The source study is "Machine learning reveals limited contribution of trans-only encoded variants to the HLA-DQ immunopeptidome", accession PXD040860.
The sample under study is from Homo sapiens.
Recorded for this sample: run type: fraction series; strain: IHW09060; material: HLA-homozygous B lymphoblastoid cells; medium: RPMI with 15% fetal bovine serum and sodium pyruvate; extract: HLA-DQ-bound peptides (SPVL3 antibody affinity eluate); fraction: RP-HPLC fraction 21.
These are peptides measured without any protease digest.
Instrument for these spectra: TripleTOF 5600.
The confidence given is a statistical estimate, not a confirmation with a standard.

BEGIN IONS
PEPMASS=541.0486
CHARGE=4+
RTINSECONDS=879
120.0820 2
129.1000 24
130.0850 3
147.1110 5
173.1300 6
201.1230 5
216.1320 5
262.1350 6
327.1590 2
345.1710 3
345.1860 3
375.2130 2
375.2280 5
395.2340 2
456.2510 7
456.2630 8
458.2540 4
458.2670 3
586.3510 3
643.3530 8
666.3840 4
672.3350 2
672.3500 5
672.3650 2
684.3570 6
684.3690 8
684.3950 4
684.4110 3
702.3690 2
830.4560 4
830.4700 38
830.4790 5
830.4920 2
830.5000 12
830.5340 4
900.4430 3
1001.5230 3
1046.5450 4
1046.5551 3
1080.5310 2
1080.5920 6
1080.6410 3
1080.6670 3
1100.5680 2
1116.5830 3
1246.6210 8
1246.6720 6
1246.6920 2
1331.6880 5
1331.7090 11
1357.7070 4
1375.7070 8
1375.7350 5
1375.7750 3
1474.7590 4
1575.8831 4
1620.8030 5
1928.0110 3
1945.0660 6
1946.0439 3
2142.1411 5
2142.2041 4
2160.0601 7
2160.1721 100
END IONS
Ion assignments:
mz,ion
147.1110,y1
262.1350,y2
375.2280,y3
830.4700,y7
1046.5450,y9
1246.6720,y11
1375.7070,y12
1474.7590,y13
1575.8831,y14
1946.0439,y17
216.1320,b2
345.1710,b3
458.2670,b4
586.3510,b5
1331.7090,b12
672.3650,b18+++
129.1000,y1-H2O
130.0850,y1-NH3
1357.7070,y12-H2O
1928.0110,y17-H2O
327.1590,b3-H2O
456.2510,int(DIRA)
458.2540,int(KTVE)
ID: SKEIKTVESITDIRADIDK
Est. probability: 0.99
Competing matches: none
Mods: none
Formula: C92H161N25O34
Calculated mass: 2160.1638 Da
Matched intensity: 36%
Backbone bonds with an ion: 12 of 18
Protein: Lysosome-associated membrane glycoprotein 1 (LAMP1, P11279)
Measured neutral mass: 2160.165 Da